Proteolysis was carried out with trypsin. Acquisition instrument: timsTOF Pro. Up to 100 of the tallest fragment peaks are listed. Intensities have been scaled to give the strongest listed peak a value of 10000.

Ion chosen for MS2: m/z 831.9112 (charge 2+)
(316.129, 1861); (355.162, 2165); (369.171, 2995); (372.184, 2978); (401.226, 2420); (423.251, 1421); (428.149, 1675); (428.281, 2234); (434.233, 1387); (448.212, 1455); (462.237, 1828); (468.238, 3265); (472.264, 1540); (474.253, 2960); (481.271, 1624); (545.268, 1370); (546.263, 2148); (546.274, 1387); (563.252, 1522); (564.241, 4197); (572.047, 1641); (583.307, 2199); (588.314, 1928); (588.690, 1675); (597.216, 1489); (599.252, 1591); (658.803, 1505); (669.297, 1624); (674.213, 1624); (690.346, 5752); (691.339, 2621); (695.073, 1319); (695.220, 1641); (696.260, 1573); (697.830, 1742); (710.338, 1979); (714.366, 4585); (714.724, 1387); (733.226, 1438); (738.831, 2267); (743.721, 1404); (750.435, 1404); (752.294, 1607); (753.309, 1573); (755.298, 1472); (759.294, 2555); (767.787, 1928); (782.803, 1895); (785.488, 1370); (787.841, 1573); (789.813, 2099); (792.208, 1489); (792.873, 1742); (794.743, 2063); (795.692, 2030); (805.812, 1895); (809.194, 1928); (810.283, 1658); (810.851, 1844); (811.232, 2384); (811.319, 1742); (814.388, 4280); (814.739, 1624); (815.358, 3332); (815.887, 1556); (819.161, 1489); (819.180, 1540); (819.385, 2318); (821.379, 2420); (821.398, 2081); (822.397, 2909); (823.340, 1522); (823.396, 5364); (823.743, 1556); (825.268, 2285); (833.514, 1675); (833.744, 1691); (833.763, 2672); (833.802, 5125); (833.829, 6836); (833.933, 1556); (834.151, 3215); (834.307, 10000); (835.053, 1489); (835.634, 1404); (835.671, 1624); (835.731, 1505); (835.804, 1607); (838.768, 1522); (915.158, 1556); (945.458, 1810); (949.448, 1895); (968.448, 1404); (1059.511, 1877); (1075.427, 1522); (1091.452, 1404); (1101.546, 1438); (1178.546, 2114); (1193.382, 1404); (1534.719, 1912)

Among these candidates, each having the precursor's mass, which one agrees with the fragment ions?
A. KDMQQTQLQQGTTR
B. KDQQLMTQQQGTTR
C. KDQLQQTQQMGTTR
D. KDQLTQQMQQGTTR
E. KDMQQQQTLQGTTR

Candidate D. Series b and y, matched ions: 4 for A, 5 for B, 5 for C, 9 for D and 3 for E.

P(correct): 99%
Fragment matches: 690.346 -> y6; 823.396 -> precursor-NH3++; 714.366 -> b6; 468.238 -> b4-NH3; 372.184 -> b3; 355.162 -> b3-NH3; 1178.546 -> y10; 821.398 -> y7; 710.338 -> y12++; 1534.719 -> y13; 949.448 -> y8; 1059.511 -> y9-H2O; 1101.546 -> b9; 434.233 -> y4; 545.268 -> y5-NH3